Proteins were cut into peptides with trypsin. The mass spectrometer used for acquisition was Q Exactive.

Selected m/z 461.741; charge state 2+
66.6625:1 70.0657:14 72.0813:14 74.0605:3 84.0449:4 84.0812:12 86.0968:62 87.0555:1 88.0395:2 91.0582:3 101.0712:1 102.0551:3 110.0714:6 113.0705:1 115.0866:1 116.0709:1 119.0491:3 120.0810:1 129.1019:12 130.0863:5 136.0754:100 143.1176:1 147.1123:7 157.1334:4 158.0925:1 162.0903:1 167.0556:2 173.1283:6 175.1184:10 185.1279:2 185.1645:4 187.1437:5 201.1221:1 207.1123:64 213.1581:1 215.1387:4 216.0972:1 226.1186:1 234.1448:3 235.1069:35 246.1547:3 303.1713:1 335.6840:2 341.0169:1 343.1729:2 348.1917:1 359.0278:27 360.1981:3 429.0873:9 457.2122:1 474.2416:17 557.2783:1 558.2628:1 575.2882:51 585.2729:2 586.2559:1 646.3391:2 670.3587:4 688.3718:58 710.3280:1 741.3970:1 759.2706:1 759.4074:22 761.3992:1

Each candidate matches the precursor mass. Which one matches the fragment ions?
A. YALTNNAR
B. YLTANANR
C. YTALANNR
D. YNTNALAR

Answer: A
Match counts for b and y ions: 9 for A, 5 for B, 3 for C and 3 for D.

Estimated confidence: 0.99
Matched peaks: immonium T (74.06) | immonium L/I (86.10) | immonium N (87.06) | immonium Y (136.08) | AL-28 internal (157.13) | y1-17 (158.09) | y1 (175.12) | AL internal (185.13) | LT-28 internal (187.14) | a2 (207.11) | LT internal (215.14) | TN internal (216.10) | b2 (235.11) | y2 (246.15) | y6-18^2+ (335.68) | y3-17 (343.17) | b3 (348.19) | y3 (360.20) | y4-17 (457.21) | y4 (474.24) | y5-18 (557.28) | y5-17 (558.26) | y5 (575.29) | y6-18 (670.36) | y6 (688.37) | y7-18 (741.40) | y7 (759.41)